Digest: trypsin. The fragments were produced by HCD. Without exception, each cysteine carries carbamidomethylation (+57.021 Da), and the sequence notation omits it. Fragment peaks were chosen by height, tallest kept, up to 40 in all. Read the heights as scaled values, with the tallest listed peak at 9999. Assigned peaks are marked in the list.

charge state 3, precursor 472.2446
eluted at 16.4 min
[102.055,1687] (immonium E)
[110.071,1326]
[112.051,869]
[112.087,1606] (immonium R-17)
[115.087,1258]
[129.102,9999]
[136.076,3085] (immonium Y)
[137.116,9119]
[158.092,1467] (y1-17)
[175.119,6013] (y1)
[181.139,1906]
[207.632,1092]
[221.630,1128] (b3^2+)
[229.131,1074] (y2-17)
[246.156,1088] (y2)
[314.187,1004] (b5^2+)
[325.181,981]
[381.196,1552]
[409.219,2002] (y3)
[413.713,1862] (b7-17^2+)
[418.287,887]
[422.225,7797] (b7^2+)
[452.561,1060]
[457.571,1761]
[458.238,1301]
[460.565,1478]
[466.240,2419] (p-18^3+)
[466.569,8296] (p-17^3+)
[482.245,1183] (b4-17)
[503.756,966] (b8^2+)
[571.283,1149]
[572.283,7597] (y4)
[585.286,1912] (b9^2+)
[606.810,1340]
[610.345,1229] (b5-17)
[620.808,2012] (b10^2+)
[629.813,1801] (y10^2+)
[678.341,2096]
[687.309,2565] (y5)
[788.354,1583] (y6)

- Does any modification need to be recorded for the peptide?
  No.

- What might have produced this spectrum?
  RREGKTDYYAR (confidence 99%)